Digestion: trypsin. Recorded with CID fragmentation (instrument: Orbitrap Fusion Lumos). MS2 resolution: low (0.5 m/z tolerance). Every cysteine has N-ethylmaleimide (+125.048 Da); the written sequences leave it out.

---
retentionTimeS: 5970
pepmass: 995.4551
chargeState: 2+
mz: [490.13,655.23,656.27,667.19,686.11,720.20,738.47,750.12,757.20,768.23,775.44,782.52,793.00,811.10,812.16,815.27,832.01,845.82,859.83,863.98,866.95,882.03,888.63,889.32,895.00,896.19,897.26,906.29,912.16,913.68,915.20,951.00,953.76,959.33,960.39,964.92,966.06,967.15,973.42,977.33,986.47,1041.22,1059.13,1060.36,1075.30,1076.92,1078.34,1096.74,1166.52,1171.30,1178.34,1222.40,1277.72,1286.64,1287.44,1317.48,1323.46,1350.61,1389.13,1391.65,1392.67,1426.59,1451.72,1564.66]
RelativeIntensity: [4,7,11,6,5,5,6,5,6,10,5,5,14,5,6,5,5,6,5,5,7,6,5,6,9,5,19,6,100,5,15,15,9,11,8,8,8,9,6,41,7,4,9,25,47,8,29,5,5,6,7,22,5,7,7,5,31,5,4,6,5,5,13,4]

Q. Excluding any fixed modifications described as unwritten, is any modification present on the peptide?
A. Negative.

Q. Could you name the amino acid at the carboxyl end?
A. It is arginine (R).

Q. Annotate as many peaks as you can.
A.
y6 815.27
y7 +P 912.16
y8 +Y 1075.30
y9 +F 1222.40
y10 +T 1323.46
y13 +LGA 1564.66
b6 667.19
b7 +T 768.23
b8 +F 915.20
b9 +Y 1078.34
b8-H2O 897.26
b9-H2O 1060.36
precursor-H2O²⁺ 986.47

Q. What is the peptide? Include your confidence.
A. YYVLGATFYPGPECER
Assignment confidence: 99%

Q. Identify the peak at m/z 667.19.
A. m/z 667.19 corresponds to b6, i.e. the first 6 residues (YYVLGA), charge 1+.

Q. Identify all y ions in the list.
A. y6, y7, y8, y9, y10 and y13.